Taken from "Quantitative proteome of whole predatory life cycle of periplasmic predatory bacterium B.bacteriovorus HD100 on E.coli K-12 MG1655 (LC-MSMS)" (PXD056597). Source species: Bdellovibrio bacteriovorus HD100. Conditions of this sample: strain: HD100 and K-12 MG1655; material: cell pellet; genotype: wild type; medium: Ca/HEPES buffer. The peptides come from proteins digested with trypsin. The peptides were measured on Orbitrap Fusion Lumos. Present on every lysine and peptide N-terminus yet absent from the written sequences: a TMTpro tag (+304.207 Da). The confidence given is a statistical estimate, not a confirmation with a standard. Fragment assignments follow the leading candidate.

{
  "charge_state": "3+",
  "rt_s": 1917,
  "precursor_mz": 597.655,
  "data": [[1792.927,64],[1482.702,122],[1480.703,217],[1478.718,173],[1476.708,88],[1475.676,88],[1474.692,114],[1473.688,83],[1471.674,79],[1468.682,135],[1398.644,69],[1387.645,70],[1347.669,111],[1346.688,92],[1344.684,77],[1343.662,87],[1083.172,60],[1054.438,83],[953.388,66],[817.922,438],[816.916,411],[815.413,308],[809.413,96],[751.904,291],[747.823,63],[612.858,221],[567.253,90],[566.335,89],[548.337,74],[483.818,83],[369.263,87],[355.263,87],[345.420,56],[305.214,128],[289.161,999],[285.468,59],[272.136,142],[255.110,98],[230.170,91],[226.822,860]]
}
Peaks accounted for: 289.161 y2; 567.253 y4; 953.388 y7; 1054.438 y8; 369.263 b1 2+; 483.818 b3 2+; 548.337 b4 2+; 612.858 b5 2+; 751.904 b7 2+; 272.136 y2-NH3; 305.214 cleaved tag
Peptide call: KTQEEYDNR
P(correct): 0.99
Other candidates: none found
Modifications: only the fixed ones | Formula: C64[13C]14H125N17[15N]4O26 | Matched intensity: 34% | Source protein: Component of the Tol biopolymer transport system (Bd2053, Q6MLF8) | Position in protein: 137-145 | Protein's organism: Bdellovibrio bacteriovorus